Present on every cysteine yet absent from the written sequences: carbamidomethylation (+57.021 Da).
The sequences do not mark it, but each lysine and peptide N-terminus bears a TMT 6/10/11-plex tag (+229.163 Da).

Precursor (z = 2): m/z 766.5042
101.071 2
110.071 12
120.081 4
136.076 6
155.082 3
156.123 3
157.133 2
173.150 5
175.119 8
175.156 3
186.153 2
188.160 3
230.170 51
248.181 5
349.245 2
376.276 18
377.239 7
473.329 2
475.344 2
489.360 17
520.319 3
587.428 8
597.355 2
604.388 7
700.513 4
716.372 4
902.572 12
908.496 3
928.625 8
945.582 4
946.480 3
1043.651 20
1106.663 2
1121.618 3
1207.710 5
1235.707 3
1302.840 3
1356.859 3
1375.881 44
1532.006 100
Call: KLLDDIK
Confidence in the match: moderate, 75%
Next best: KIVEDIK [very weak, 20%]
Another sequence also explains some of the peaks.
Observed mass: 1530.994 Da
Assigned peaks (top candidate): 230.170 (cleaved tag), 376.276 (y1), 489.360 (y2), 587.428 (b1), 604.388 (y3), 700.513 (b2), 928.625 (b4), 945.582 (y6), 1043.651 (b5), 1532.006 (parent)

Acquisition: This one is from Homo sapiens. The sample: material: esophageal biopsy; multiplexed: Barrett's esophagus, paired adjacent normal and non-Barrett's control biopsies. Peptides were generated by digestion with trypsin. Data acquired on Q Exactive HF-X. The peak lists were processed by MaxQuant, which moves fragments of known charge to their 1+ m/z.